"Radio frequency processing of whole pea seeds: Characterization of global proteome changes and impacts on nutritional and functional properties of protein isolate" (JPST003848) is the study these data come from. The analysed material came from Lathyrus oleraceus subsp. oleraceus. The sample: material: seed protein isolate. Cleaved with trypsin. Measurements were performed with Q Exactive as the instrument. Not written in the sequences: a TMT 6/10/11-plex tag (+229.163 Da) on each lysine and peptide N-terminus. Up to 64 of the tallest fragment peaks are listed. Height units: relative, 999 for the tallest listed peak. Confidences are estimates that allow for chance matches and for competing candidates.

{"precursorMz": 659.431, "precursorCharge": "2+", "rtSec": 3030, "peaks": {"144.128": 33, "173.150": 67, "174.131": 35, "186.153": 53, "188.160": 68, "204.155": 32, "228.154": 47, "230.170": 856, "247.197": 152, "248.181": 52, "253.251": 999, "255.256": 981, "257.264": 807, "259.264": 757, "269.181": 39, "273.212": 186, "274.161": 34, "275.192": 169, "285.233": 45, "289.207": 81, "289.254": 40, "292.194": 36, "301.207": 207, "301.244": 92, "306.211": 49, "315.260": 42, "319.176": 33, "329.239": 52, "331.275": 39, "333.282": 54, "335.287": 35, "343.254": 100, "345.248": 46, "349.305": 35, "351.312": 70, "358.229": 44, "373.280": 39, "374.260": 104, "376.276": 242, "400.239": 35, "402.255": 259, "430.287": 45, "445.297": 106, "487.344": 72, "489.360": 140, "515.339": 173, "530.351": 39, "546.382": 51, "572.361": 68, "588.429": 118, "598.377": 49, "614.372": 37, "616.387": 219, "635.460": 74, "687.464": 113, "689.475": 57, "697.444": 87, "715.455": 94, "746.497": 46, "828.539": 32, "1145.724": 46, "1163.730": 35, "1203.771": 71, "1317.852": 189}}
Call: LIGTQSLK
Confidence in the match: low, 55%
Neutral mass: 1316.847 Da
Peak labels: cleaved tag = 230.170 | y1+ = 376.276 | prec+ = 1317.852 | y2+ = 489.360 | b1+ = 343.254 | a1+ = 315.260